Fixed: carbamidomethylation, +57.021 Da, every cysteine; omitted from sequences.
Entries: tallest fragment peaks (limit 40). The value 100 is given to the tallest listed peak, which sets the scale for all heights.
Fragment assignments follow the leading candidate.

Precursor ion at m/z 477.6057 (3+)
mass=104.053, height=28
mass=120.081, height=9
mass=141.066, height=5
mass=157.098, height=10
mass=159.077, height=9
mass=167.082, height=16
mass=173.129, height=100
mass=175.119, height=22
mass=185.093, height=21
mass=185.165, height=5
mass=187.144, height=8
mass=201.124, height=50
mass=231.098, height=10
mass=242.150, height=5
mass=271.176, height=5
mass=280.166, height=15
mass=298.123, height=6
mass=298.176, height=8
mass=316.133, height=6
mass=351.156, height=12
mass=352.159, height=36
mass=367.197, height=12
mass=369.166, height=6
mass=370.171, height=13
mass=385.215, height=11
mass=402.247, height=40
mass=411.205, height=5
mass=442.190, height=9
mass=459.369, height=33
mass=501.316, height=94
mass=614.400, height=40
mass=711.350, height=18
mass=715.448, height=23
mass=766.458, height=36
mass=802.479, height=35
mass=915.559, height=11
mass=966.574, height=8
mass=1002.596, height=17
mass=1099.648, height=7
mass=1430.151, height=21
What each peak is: a(2) = 173.13, y(4) = 501.32, b(2) = 201.12, y(5) = 614.40, y(3) = 402.25, y(7) = 802.48, Imm-M = 104.05, y(6) = 715.45, y(1) = 175.12, internal PS = 185.09, y(9) = 1002.60, internal PS-H2O = 167.08, internal PSL-H2O = 280.17, y(8) = 915.56, internal PS-CO = 157.10, internal PSL = 298.18, y(10) = 1099.65, internal MPS-H2O = 298.12, internal MPS = 316.13, y(2)-NH3 = 271.18, b(4)-H2O = 411.21
Possible identities:
1. SLMPSLSTLVNLR | secure
Chemical formula: C62H111N17O19S; Share of listed intensity explained: 68%; Source protein: Acetyl-CoA carboxylase, putative (Tb08.10K10.720, Q57YR7); Location: 908-920; Residues the ladder does not order: S1-L2, N11-L12

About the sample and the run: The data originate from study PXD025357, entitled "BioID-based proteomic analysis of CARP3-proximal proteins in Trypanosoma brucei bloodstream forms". The sample is from Trypanosoma brucei. The sample: material: cells; time: bloodstream form. The peptides result from digestion with trypsin. Instrument used: Q Exactive. The software merged each recognised isotope cluster into one peak at charge 1.